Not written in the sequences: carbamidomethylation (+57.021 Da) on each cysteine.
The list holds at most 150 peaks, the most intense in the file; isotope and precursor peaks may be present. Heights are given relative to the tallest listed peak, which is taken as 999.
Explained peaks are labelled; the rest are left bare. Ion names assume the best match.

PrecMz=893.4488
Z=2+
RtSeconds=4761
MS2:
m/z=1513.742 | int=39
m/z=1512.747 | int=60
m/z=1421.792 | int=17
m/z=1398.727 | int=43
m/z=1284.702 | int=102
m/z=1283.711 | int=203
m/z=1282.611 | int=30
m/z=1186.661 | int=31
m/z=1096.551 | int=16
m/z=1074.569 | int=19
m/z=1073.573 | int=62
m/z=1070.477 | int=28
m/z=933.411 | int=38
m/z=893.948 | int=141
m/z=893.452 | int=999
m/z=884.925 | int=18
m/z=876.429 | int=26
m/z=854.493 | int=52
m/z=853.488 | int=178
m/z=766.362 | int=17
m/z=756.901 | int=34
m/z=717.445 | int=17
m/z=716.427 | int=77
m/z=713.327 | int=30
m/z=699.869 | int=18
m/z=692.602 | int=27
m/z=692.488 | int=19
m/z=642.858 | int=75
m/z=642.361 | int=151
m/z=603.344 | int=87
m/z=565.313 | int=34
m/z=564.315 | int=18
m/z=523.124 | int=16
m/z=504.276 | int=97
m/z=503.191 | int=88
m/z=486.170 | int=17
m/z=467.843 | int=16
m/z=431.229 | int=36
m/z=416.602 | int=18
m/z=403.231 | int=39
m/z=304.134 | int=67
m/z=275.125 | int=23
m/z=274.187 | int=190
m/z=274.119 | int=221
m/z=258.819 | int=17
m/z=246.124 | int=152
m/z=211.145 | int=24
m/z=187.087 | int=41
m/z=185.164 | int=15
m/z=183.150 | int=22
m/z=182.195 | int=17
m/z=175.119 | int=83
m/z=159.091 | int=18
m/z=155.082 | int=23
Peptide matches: no reliable match
Observed mass: 1784.883 Da

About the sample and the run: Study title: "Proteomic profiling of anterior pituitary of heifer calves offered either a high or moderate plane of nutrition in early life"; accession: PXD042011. The material is from Bos taurus. Conditions of this sample: material: anterior pituitary; time: 21 weeks of age. The digesting enzyme was trypsin. For these measurements the instrument was Q Exactive HF and fragmentation was done by HCD.